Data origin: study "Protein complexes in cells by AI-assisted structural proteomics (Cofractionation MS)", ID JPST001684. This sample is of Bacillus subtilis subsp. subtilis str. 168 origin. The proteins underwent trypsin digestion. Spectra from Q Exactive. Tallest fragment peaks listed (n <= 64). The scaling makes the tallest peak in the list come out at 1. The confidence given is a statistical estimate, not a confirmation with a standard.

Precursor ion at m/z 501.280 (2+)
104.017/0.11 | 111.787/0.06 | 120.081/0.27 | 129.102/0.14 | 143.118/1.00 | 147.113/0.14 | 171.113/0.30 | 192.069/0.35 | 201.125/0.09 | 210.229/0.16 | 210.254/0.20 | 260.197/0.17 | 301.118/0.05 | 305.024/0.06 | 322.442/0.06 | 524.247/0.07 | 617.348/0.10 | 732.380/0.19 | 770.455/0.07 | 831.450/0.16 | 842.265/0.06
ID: GLVDLEDLK (99%)
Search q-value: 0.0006; Organism: Bacillus subtilis; Measured neutral mass: 1000.545 Da; Stretches of unproven order: G1-L2, L5-D7
Peak identities: y1-H2O = 129.102 | a2 = 143.118 | y1 = 147.113 | b2 = 171.113 | y2 = 260.197 | y5 = 617.348 | y6 = 732.380 | y7 = 831.450